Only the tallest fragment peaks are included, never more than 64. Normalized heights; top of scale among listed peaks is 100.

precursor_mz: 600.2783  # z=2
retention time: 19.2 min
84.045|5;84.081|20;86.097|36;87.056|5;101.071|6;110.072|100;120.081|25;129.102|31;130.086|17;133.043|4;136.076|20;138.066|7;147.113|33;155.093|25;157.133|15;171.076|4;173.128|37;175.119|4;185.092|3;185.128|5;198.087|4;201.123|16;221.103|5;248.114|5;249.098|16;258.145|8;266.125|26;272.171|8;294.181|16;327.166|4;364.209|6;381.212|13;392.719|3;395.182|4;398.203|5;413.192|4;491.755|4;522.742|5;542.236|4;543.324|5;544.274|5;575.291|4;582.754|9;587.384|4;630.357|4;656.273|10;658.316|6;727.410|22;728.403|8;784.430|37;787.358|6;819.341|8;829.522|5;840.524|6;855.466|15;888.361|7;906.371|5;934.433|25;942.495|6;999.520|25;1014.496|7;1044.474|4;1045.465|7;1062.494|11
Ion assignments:
mz,ion
110.072,H immonium
147.113,y_1
129.102,y_1-H2O
266.125,b_2
120.081,F immonium
934.433,y_7
136.076,Y immonium
84.081,K-NH3 immonium
130.086,y_1-NH3
249.098,b_2-NH3
294.181,y_2
381.212,y_3
1062.494,y_8
656.273,b_5
819.341,b_6
1045.465,y_8-NH3
888.361,b_7-H2O
658.316,y_5
787.358,y_6
101.071,Q immonium
544.274,y_4
522.742,y_8-H2O(2+)
84.045,E-H2O immonium
87.056,N immonium
906.371,b_7
248.114,b_2-H2O
413.192,b_3
542.236,b_4
395.182,b_3-H2O
1044.474,y_8-H2O
Sequences that fit:
#1 HQFENYSFK (prob. 99%)
Mods: none | Elemental formula: C56H74N14O16 | Error: +1.1 ppm | Backbone bonds with an ion: 8 of 8 | Organism: Homo sapiens | Measured neutral mass: 1198.542 Da | Residues whose order the peaks leave open: none

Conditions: The analysed material came from Homo sapiens. Conditions of this sample: run type: fraction series; strain: Hep3B; material: cells; health: hepatocellular carcinoma; method: Q Exactive, data-dependent LC-MS/MS; fraction: fraction 3. The experiment used HCD for fragmentation.